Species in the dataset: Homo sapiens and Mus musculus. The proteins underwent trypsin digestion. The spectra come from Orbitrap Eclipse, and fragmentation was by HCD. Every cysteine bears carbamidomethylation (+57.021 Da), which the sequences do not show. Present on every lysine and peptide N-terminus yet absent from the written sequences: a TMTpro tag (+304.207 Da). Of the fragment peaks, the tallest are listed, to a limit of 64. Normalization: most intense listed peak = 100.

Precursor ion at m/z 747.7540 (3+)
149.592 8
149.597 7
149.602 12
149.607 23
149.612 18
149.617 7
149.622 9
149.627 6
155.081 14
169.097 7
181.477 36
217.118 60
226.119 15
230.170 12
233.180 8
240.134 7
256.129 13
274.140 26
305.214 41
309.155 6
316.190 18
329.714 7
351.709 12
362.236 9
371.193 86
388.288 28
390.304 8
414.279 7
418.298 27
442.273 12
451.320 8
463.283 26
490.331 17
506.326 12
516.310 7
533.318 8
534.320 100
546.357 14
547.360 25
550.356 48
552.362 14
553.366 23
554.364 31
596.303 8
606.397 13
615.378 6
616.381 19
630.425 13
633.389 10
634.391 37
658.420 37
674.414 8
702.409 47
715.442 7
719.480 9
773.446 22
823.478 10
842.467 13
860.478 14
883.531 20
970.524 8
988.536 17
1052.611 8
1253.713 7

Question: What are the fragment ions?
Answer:
217.118 y2
274.140 y3
371.193 y4
596.303 y6
1253.713 y10
362.236 b1
463.283 b2
534.320 b3
702.409 b5
773.446 b6
860.478 b7
988.536 b8
823.478 b12^2+
256.129 y3-H2O
516.310 b3-H2O
842.467 b7-H2O
970.524 b8-H2O
506.326 a3
674.414 a5
155.081 int(PG)
169.097 int(AP)
226.119 int(QP)
240.134 int(APA)
490.331 int(GK)
658.420 int(KPQ)
715.442 int(GKPQ)
883.531 int(PAGKPQ)
305.214 cleaved tag

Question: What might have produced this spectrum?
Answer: GTAPAASQPAGKPQPGPT
Estimated confidence: confident

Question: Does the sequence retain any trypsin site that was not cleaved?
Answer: Missed sites: 0.

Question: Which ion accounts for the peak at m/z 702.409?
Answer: m/z 702.409 is b5: the first 5 residues (GTAPA), charge 1+.

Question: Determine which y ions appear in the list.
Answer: y2, y3, y4, y6 and y10.

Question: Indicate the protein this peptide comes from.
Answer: Protein bassoon (Bsn, O88737, Mus musculus), residues 3824 to 3841.